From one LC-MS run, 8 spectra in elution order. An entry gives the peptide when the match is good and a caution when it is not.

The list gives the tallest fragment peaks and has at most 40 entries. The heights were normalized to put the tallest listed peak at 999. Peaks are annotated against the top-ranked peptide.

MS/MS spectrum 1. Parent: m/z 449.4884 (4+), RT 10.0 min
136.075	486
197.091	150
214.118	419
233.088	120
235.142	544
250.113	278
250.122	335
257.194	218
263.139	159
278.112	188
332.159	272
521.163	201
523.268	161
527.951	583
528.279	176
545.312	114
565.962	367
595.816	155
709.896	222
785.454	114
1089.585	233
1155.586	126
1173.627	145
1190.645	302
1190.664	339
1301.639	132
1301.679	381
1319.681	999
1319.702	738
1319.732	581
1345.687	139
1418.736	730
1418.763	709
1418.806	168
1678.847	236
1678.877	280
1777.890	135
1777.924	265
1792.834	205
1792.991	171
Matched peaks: y10 = 1089.59 | y10++ = 545.31 | y11 +T = 1190.65 | y11++ = 595.82 | y12 +E = 1319.68 | y13 +V = 1418.76 | y13++ = 709.90 | y14+++ +Y = 527.95 | y15+++ +N = 565.96 | b2 +VN = 214.12 | y5-H2O = 528.28 | y7-H2O = 785.45 | y11-NH3 = 1173.63 | y12-H2O = 1301.68 | y15-NH3 = 1678.85 | b2-NH3 = 197.09 | int. YV-CO = 235.14 | int. NY-CO = 250.12 | int. YV = 263.14 | int. NY = 278.11 | immonium Y = 136.08
Best candidate: VNYVETSAKTRANVDK
Est. probability: 0.90

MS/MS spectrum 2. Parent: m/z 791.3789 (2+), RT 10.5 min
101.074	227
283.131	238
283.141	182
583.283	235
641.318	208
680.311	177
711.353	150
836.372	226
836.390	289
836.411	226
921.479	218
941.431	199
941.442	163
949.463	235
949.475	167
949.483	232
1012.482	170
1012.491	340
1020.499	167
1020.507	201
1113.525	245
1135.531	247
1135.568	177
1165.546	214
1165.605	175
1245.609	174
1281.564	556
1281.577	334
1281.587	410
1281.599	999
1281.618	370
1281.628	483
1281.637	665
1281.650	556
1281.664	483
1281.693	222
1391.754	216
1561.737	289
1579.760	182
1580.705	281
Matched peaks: y5 = 583.28 | y6 +Q = 711.35 | y8 +ET = 941.43 | y9 +A = 1012.48 | y10 +T = 1113.53 | y12 +PA = 1281.60 | b7 = 641.32 | b3-H2O = 283.14 | immonium Q = 101.07
Best candidate: ATQPATAETQHIADQ
Est. probability: 0.90

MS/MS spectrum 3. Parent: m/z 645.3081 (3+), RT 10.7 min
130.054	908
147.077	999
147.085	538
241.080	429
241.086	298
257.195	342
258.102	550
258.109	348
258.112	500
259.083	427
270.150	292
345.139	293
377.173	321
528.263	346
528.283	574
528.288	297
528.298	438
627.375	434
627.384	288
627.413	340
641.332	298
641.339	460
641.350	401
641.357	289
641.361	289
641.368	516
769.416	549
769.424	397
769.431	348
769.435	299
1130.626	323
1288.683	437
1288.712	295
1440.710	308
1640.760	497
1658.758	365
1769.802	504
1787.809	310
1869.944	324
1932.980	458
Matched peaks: y1 +Q = 147.08 | y3 +TE = 377.17 | b5 = 528.28 | b6 +L = 641.36 | b7 +Q = 769.42 | b16 = 1658.76 | b17 +E = 1787.81 | y1-NH3 = 130.05 | y2-H2O = 258.11 | y2-NH3 = 259.08 | b14-H2O = 1440.71 | b16-H2O = 1640.76 | b17-H2O = 1769.80 | int. SQE = 345.14
Best candidate: KVDNALQSGNSQESVTEQ
Est. probability: 0.90

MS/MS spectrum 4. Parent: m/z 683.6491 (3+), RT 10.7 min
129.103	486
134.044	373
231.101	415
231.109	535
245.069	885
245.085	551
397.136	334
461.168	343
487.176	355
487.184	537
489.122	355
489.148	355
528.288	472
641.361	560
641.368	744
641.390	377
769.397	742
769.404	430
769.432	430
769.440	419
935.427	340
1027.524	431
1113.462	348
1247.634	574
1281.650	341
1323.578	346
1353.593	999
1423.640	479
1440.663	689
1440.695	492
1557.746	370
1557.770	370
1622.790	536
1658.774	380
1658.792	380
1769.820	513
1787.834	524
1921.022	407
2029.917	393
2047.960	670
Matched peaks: y1 +D = 134.04 | b5 = 528.29 | b6 +L = 641.36 | b7 +Q = 769.43 | b10 +SGN = 1027.52 | b15 = 1557.75 | b16 +T = 1658.79 | b17 +E = 1787.83 | y2-NH3 = 245.07 | b14-H2O = 1440.66 | b17-H2O = 1769.82
Best candidate: KVDNALQSGNSQESVTEQD
Est. probability: 0.98

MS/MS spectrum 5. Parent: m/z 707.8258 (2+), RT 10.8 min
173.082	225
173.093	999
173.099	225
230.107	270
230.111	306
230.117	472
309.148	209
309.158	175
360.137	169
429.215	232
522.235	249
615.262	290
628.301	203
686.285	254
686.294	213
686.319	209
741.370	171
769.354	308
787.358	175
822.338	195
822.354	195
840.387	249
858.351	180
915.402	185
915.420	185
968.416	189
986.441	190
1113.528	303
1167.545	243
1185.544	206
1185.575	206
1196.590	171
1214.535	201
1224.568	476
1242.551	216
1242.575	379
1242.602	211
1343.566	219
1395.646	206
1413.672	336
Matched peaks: y2 +PG = 173.09 | y3 +G = 230.11 | y6 +GAA = 429.22 | y9 +AGA = 628.30 | b6 = 615.26 | b7 +A = 686.29 | b8 +T = 787.36 | b9 +A = 858.35 | b10 +G = 915.40 | b11 +A = 986.44 | b14 +GAA = 1185.54 | b15 +G = 1242.55 | b8-H2O = 769.35 | b9-H2O = 840.39 | b11-H2O = 968.42 | b14-H2O = 1167.55 | b15-H2O = 1224.57 | int. TEE = 360.14
Best candidate: SPTEEAATAGAGAAGPG
Est. probability: 0.99

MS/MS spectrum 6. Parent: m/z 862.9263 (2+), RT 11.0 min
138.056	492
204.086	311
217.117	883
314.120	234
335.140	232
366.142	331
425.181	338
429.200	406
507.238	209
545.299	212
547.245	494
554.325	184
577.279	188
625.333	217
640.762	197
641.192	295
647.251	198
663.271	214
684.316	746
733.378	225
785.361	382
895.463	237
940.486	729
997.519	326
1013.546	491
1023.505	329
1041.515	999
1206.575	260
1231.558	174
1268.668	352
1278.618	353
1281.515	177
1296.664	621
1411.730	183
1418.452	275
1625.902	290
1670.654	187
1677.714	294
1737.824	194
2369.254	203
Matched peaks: y2 +PT = 217.12 | y4 +PD = 429.20 | y7 +PGT = 684.32 | y8 +T = 785.36 | b5 = 554.33 | b9 = 940.49 | b10 +T = 1041.52 | b13 +PGT = 1296.66 | b10-H2O = 1023.51 | b13-H2O = 1278.62 | a10 = 1013.55 | a13 = 1268.67
Best candidate: RAPTQESAVTPGTPDPT
Est. probability: 0.90

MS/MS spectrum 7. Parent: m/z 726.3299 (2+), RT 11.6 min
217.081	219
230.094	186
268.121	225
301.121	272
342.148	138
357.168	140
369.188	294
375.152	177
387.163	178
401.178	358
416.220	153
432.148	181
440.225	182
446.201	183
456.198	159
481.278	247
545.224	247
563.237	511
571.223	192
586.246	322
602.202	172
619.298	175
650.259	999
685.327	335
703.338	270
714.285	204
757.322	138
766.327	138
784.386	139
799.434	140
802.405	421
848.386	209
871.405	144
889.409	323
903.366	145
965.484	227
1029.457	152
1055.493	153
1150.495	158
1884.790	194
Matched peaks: y6 = 563.24 | y7 +S = 650.26 | y9 +VV = 848.39 | b4 = 375.15 | b5 +A = 446.20 | b8 +SAV = 703.34 | b9 +V = 802.41 | b10 +S = 889.41 | y6-H2O = 545.22 | b7-H2O = 586.25 | b8-H2O = 685.33 | b9-H2O = 784.39 | b10-H2O = 871.41 | b12-H2O = 1055.49 | int. SE = 217.08
Best candidate: SSEAASAVVSPSTDSG
Est. probability: 0.90

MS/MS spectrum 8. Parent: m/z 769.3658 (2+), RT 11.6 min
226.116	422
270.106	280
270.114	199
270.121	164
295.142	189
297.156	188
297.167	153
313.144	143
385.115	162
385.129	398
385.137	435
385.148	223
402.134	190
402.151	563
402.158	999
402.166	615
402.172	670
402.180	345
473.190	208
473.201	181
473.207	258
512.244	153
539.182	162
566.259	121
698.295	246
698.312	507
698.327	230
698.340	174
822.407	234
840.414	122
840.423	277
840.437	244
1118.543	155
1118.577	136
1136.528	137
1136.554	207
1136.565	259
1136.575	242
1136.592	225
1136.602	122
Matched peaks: y4 = 402.16 | y5 +A = 473.20 | y7 +PQ = 698.31 | b9 = 840.42 | b12 +PQA = 1136.57 | y4-NH3 = 385.14 | b9-H2O = 822.41 | int. APG = 226.12 | int. PGD = 270.11 | int. QAP = 297.16 | int. PQSAQ = 512.24 | int. PQAPGD = 566.26
Best candidate: GISPQSAQAPQAPGDN
Est. probability: 0.60
Runners-up: anything else, 0.40

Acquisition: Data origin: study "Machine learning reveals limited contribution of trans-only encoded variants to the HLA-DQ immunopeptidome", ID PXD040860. Taxonomy: Homo sapiens. Experimental condition: run type: fraction series; strain: IHW09052; material: HLA-homozygous B lymphoblastoid cells; medium: RPMI with 15% fetal bovine serum and sodium pyruvate; extract: HLA-DQ-bound peptides (SPVL3 antibody affinity eluate); fraction: RP-HPLC fraction 16. Peptides analyzed as is, no protease digest. Spectrometer: TripleTOF 5600.